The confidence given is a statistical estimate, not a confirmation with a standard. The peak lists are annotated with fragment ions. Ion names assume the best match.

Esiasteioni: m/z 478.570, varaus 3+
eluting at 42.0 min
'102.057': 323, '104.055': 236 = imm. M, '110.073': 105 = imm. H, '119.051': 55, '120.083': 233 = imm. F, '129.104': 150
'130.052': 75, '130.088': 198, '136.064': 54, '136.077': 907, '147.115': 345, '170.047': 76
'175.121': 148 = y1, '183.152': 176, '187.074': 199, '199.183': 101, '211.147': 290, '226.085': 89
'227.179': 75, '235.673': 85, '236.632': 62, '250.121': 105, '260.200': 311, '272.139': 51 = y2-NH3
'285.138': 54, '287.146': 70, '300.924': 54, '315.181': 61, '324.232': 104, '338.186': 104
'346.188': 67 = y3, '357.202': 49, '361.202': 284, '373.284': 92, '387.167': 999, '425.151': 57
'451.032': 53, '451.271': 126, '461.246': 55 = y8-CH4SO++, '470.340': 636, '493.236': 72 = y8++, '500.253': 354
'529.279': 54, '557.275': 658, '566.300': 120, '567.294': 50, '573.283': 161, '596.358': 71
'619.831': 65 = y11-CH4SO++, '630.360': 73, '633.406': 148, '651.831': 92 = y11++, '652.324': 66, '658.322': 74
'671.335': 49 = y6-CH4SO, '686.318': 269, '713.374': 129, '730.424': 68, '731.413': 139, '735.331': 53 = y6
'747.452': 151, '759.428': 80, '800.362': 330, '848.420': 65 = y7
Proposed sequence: MGIFHLNQM(ox)GNR (prob. 0.90)
Chemical formula: C60H96N20O17S2
Share of listed intensity explained: 12%
Bond coverage: 6 of 11
Organism: Leuconostoc gelidum
Neutral mass: 1432.688 Da
Residues whose order the peaks leave open: G2-F4, N7-M9, G10-N11
Likely also present: RDDLGENYPIIK, charge 3, m/z 478.26; its peaks: 147.12 y1; 260.20 y2; 373.28 y3; 387.17 b3; 470.34 y4; 500.25 b4; 557.28 b5; 633.41 y5; 686.32 b6; 747.45 y6; 800.36 b7

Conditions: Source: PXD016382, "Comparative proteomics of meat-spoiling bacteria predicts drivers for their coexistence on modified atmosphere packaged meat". Sample conditions: material: bacterial cells; medium: meat simulation medium; time: exponential growth phase. The protein sample was treated with trypsin for digestion. Precursors were fragmented using HCD; instrument: Q Exactive HF-X.